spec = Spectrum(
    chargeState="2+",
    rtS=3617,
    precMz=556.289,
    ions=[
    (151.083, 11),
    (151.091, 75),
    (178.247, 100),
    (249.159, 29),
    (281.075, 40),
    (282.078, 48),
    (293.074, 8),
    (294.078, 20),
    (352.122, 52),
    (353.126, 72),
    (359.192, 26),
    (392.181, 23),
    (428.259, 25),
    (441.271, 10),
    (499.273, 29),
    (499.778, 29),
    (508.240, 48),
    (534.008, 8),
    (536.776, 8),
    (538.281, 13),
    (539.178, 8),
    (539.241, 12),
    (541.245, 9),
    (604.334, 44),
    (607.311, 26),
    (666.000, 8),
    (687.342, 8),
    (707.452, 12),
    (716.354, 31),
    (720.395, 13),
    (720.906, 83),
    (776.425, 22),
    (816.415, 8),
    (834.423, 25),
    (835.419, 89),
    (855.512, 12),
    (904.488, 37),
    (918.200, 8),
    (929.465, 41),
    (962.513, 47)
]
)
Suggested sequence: LYDLVTEKM (confident, 99%)
PTMs: none
Formula: C50H82N10O16S
Share of listed intensity explained: 31%
Organism: Homo sapiens
Observed mass: 1110.563 Da
Annotated peaks:
- 508.240: y4
- 607.311: y5
- 720.395: y6
- 835.419: y7
- 392.181: b3
- 604.334: b5
- 834.423: b7
- 962.513: b8
- 816.415: b7-18
- 249.159: a2
- 359.192: internal TEK

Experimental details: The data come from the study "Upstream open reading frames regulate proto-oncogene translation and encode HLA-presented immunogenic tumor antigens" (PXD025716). organism=Homo sapiens. Conditions of this sample: material: CD34-enriched hematopoietic progenitor cells from mobilized blood; clinical group: benign (no hematological malignancy); extract: HLA class I peptides (W6/32 immunoaffinity); method: nano-LC-MS/MS, Orbitrap Fusion Lumos, CID, positive. Protease digestion: not performed. These are CID spectra.